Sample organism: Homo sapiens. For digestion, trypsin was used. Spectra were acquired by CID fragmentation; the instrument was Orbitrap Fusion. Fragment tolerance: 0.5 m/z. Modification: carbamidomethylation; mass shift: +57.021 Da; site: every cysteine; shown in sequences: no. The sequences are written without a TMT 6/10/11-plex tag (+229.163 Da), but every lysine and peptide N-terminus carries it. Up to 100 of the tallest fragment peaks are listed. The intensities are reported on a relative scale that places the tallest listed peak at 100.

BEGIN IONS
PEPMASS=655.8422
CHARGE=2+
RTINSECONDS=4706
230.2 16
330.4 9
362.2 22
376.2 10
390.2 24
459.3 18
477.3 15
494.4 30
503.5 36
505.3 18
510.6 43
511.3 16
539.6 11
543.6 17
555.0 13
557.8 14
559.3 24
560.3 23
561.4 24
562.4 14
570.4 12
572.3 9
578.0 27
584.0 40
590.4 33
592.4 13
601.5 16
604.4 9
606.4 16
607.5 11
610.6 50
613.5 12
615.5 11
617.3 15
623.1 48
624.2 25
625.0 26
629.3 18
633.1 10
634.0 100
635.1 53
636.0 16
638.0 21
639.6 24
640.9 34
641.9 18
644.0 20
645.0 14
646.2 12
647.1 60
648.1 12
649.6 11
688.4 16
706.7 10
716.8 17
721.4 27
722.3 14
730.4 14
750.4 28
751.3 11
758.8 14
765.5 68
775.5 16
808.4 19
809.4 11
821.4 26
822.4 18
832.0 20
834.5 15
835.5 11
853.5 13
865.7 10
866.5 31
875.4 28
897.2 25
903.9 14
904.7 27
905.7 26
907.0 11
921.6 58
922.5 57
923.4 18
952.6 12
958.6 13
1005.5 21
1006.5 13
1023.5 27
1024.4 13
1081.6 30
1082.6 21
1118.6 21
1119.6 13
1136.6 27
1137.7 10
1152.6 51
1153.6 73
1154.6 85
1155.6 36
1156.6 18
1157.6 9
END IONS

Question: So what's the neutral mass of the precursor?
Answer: The expression (m/z − 1.00728) × 2 evaluates to 1309.670 Da.

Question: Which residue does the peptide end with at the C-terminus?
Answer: R, that is, arginine.

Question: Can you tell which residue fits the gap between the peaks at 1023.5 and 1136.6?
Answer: The step is 113.1; leucine or isoleucine (L/I) has residue mass 113.1 and matches it.

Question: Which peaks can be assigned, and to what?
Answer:
y5+: 561.4
y6+ +C: 721.4
y7+ +I: 834.5
y8+ +S: 921.6
b1+ +C: 390.2
b2+ +S: 477.3
b3+ +I: 590.4
b4+ +C: 750.4
b5+ +A: 821.4
b7+ +TT: 1023.5
b8+ +L: 1136.6
b2-H2O+: 459.3
b3-H2O+: 572.3
b7-H2O+: 1005.5
a1+: 362.2
p-H2O++: 647.1
y6+ M+1: 722.3
b4+ M+1: 751.3
b5+ M+1: 822.4
b7-H2O+ M+1: 1006.5
b7+ M+1: 1024.4
b8+ M+1: 1137.7

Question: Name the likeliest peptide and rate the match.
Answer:
- CSICATTLR	0.99

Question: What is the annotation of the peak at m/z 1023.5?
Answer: The annotation at m/z 1023.5 is b7+, which stands for the first 7 residues (CSICATT), charge 1+.

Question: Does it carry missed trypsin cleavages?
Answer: No site was missed.

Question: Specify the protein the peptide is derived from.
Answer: [F-actin]-monooxygenase MICAL2 (MICAL2, O94851), residues 1029 to 1037.